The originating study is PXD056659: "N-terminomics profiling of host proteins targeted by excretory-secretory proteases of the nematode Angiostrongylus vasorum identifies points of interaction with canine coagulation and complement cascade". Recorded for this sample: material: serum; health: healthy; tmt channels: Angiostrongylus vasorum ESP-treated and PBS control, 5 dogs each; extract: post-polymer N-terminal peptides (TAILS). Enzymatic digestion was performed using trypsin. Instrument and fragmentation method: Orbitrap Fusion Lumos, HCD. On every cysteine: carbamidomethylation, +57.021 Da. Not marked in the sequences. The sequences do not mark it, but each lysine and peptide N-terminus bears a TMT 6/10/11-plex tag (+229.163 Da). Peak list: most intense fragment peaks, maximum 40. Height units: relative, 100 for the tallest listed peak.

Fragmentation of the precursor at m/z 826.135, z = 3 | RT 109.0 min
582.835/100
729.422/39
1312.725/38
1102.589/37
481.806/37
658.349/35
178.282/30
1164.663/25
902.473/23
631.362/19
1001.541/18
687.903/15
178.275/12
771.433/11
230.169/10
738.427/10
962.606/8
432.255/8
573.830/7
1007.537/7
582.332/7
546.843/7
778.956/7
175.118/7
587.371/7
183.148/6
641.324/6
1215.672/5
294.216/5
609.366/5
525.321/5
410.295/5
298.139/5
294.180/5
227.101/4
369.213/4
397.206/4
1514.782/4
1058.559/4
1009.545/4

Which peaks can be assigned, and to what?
{"y1 +R": 175.118, "y4 +AVS": 432.255, "y6 +PE": 658.349, "y7 +I": 771.433, "y8 +M": 902.473, "y9 +V": 1001.541, "y10 +T": 1102.589, "y11 +I": 1215.672, "y12 +P": 1312.725, "y14 +SD": 1514.782, "b1 2+ +K": 294.216, "b4 +LFD": 962.606, "b4 2+": 481.806, "b5 2+ +S": 525.321, "b6 +D": 1164.663, "b6 2+": 582.835, "b7 2+ +P": 631.362, "b8 2+ +I": 687.903, "b9 2+ +T": 738.427, "y6-NH3": 641.324, "b6-H2O 2+": 573.830, "b9-H2O 2+": 729.422, "b10-H2O 2+": 778.956, "internal PE": 227.101, "internal PEA": 298.139, "internal PEAV": 397.206, "cleaved tag": 230.169}

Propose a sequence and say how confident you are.
#1 KLFDSDPITVMIPEAVSR - 0.99

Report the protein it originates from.
Clusterin (CLU, P25473, Canis lupus), residues 404 to 421.

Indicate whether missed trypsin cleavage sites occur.
No cut occurred after K1, so the count is 1.